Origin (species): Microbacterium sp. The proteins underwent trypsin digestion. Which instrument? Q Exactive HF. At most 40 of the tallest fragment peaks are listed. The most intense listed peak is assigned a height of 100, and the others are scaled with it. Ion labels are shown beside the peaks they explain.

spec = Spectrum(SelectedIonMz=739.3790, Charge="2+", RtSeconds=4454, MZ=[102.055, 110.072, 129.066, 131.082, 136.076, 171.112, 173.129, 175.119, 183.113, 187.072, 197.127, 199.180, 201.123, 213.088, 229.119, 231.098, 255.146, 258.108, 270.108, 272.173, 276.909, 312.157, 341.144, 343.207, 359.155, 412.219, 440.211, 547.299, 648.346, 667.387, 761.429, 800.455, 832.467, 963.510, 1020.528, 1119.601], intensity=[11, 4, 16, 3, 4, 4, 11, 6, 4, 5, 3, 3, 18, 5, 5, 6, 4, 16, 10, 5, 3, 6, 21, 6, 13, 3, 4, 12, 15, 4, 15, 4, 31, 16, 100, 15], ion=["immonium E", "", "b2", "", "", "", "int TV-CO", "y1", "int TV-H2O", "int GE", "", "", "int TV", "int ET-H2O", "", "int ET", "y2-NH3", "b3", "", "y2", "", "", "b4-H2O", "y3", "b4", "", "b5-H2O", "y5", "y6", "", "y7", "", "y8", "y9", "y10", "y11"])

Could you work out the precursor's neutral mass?
1476.743 Da, where the mass equals 2 times (m/z − 1.00728).

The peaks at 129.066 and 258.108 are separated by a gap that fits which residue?
The gap amounts to 129.042; the matching residue is glutamate (E) at residue mass 129.043.

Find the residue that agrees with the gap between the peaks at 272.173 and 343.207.
The separation is 71.034, consistent with alanine (A) at residue mass 71.037.

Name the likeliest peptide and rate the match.
AGETVGMALTGFAPR (confident, 99%)

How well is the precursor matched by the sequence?
Calculated m/z: 739.3770; error: +2.7 ppm.

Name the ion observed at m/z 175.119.
You are looking at y1 at m/z 175.119, which corresponds to the last residue (R), charge 1+.

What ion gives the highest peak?
Assignment for m/z 1020.528: y10, i.e. the last 10 residues (GMALTGFAPR), charge 1+.

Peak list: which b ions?
b2, b3 and b4.